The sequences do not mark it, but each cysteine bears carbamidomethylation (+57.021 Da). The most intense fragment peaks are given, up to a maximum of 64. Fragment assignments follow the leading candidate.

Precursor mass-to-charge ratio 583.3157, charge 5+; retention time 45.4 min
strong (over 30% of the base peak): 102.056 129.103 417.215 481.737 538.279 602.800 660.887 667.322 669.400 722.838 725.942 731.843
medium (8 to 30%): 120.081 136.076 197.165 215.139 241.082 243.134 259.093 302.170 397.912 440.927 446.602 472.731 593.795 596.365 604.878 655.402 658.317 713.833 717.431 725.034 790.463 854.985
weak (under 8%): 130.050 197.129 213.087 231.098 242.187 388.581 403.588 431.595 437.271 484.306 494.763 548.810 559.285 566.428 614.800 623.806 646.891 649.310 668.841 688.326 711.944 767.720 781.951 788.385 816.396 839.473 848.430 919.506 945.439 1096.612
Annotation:
302.170,y5 2+
417.215,y7 2+
481.737,y8 2+
538.279,y9 2+
602.800,y10 2+
667.322,y11 2+
731.843,y12 2+
788.385,y13 2+
725.034,y18 3+
767.720,y19 3+
848.430,y21 3+
242.187,b2
484.306,b8 2+
604.878,b10 2+
403.588,b10 3+
669.400,b11 2+
446.602,b11 3+
725.942,b12 2+
790.463,b13 2+
854.985,b14 2+
919.506,b15 2+
816.396,y7-NH3
945.439,y8-NH3
472.731,y8-H2O 2+
593.795,y10-H2O 2+
658.317,y11-H2O 2+
722.838,y12-H2O 2+
596.365,b10-NH3 2+
660.887,b11-NH3 2+
717.431,b12-NH3 2+
781.951,b13-NH3 2+
213.087,ET-H2O internal
215.139,EL-CO internal
231.098,ET internal
241.082,EE-H2O internal
243.134,EL internal
259.093,EE internal
102.056,imm. E
What it could be:
1. KIKELQARIQELEEELETERQGRS [near certain]
Mods: none
Formula: C122H210N38O44
Share of listed intensity explained: 78%
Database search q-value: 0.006
Precursor neutral mass: 2911.542 Da

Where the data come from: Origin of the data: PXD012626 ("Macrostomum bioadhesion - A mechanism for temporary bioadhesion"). The biological source of the sample is Macrostomum lignano. The digesting enzyme was Lys-N. Fragmentation by HCD; spectra measured on Q Exactive.